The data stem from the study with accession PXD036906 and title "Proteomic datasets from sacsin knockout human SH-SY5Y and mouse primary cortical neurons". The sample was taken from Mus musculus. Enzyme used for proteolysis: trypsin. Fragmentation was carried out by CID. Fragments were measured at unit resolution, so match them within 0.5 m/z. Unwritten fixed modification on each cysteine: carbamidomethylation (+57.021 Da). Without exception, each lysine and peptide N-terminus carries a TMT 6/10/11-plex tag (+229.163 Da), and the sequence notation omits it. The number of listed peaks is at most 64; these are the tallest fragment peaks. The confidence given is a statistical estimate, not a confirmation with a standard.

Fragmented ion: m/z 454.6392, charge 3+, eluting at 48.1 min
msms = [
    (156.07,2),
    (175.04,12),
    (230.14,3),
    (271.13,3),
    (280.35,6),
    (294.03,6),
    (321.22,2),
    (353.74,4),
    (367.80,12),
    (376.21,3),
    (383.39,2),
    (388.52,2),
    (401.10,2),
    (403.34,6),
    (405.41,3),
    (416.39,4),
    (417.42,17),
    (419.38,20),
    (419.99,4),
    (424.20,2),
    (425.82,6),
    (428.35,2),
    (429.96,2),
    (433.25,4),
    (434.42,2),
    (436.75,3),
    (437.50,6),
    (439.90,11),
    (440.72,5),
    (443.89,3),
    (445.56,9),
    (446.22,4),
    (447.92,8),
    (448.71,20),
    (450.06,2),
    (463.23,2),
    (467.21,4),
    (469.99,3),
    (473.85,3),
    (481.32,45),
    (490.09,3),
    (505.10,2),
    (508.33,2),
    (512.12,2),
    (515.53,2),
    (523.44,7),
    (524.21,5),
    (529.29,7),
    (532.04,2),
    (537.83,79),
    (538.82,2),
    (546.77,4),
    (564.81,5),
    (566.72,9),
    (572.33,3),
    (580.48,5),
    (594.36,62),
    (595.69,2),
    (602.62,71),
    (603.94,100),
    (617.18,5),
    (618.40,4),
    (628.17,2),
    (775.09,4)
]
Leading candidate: KFVQILR
Reliability: 0.99
Modified residues: only the fixed ones
Theoretical neutral mass: 1360.8960 Da
Error: -0.2 ppm
Bonds covered: 5 of 6
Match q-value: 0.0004
Observed mass: 1360.896 Da
Residues whose order the peaks leave open: K1-F2
Assignments: 175.04 (y1), 367.80 (b2^2+), 417.42 (b3^2+), 448.71 (parent-18^3+), 481.32 (b4^2+), 537.83 (b5^2+), 594.36 (b6^2+)